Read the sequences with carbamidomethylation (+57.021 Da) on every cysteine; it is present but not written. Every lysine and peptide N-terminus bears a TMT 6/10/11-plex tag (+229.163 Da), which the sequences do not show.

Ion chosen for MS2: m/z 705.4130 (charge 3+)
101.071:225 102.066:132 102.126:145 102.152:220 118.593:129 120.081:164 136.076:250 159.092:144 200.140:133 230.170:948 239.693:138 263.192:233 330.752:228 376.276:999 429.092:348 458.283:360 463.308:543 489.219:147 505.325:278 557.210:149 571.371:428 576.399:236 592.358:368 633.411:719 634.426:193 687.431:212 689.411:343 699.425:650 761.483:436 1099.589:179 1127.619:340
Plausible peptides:
1. LDLQQGQDLLQGLSK (prob. 99%)
Modifications: only the fixed ones
Theoretical neutral mass: 2113.2149 Da
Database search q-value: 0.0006
Taxon: Rattus norvegicus
What each peak is: {"Imm-Q": 101.071, "tag ion": 230.170, "y1": 376.276, "b2": 458.283, "y2": 463.308, "b3": 571.371, "y3": 576.399, "y4": 633.411, "b4": 699.425, "y5": 761.483}

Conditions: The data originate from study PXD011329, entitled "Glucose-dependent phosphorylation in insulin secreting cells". Organism(s): Rattus norvegicus. Conditions of this sample: strain: INS-1E; material: cell lysate; medium: Krebs-Ringer bicarbonate HEPES buffer; multiplexed conditions: high glucose 16.7 mM and low glucose 2.5 mM at 5, 30 and 60 min. Proteins were proteolysed with trypsin. Spectra were acquired on LTQ Orbitrap Elite.